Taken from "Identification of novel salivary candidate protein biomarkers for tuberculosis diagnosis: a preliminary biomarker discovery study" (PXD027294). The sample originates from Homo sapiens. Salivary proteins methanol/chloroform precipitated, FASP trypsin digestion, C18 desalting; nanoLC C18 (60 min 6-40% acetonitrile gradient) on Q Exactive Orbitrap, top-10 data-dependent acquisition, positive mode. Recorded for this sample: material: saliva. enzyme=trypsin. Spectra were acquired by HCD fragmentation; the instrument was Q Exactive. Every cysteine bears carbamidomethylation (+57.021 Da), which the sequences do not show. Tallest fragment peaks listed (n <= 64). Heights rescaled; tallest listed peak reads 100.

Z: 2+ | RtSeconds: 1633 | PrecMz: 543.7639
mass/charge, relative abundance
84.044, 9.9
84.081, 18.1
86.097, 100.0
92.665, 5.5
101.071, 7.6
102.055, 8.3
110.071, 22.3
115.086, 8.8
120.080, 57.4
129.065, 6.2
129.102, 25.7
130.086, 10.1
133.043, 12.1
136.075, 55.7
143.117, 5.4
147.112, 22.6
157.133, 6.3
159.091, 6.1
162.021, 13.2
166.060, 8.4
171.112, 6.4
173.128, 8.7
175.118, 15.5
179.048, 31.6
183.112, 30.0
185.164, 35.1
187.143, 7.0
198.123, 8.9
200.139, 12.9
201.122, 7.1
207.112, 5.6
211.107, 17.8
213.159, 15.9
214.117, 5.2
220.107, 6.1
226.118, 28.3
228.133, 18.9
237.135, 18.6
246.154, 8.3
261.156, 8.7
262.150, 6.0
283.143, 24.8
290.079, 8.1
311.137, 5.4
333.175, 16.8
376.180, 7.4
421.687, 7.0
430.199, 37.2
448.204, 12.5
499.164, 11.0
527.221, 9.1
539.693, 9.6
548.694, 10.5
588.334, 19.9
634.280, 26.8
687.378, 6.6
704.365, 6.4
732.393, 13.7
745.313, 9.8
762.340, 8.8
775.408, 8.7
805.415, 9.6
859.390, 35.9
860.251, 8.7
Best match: LNPQWDGEK - 99%
PTMs: none; Formula: C48H71N13O16; Error: -0.9 ppm; Matched intensity: 41%; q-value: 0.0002; Protein: Lactoperoxidase (LPO, P22079); Position in protein: 400-408; Species: Homo sapiens; Measured neutral mass: 1085.513 Da
Labelled peaks: imm E-H2O (84.044), imm K-NH3 (84.081), imm L/I (86.097), imm Q (101.071), imm E (102.055), y1-H2O (129.102), y1-NH3 (130.086), y1 (147.112), imm W (159.091), a2 (200.139), b2-NH3 (211.107), b2 (228.133), y3 (333.175), y7-NH3++ (421.687), y7++ (430.199), y4 (448.204), int PQWD (527.221), y5 (634.280), y6-NH3 (745.313), y6 (762.340), y7 (859.390)